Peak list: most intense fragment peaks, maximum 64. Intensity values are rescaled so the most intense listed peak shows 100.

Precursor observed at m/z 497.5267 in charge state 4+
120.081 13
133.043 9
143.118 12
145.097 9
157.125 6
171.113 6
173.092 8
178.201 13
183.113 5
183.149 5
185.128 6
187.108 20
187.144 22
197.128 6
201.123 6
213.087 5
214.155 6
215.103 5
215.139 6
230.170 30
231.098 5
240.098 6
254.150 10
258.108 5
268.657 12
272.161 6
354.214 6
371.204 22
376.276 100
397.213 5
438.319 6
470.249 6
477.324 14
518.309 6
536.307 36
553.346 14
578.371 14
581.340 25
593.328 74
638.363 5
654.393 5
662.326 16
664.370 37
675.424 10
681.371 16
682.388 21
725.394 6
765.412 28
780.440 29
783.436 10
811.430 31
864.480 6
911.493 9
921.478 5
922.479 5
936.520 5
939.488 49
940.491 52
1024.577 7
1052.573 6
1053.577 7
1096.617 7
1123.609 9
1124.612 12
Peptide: DVRPITEQIAVTAGC[Carbamidomethyl]K[TMT6plex]
ID confidence: near certain
Runners-up: -
Molecular formula: C82[13C]4H148N23[15N]O27S | Calculated mass: 1986.0771 Da | Mass error: +0.3 ppm | Share of listed intensity explained: 81% | Cleavages seen: 13 of 15 | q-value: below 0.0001 | Organism: Mus musculus | Order taken from the database: D1-V2, P4-I5
Interpreted peaks: y1 376.276, y2 536.307, y2^2 268.657, y3 593.328, y4 664.370, y5 765.412, y6 864.480, b2 215.103, b3 371.204, b5 581.340, b6 682.388, b7 811.430, b8 939.488, b8^2 470.249, b9 1052.573, b10 1123.609, b7-H2O^2 397.213, b8-H2O 921.478, a2 187.108, a5 553.346, a6 654.393, a7 783.436, a8 911.493, a9 1024.577, int(AV-CO) 143.118, int(TA-CO) 145.097, int(AV) 171.113, int(TA) 173.092, int(VT-H2O) 183.113, int(IA) 185.128, int(IT-CO) 187.144, int(IT-H2O) 197.128, int(VT) 201.123, int(TE-H2O) 213.087, int(IT) 215.139, int(TE) 231.098, int(EQ-H2O) 240.098, int(AVT-H2O) 254.150, int(EQ) 258.108, int(AVT) 272.161, imm. C(cam) 133.043, tag ion 230.170, b8-H2O+i 922.479, b8+i 940.491, b9+i 1053.577, b10+i 1124.612

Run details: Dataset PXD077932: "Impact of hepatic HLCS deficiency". Sample source (organism): Mus musculus. Digestion: trypsin. For these measurements the instrument was Orbitrap Fusion Lumos and fragmentation was done by HCD.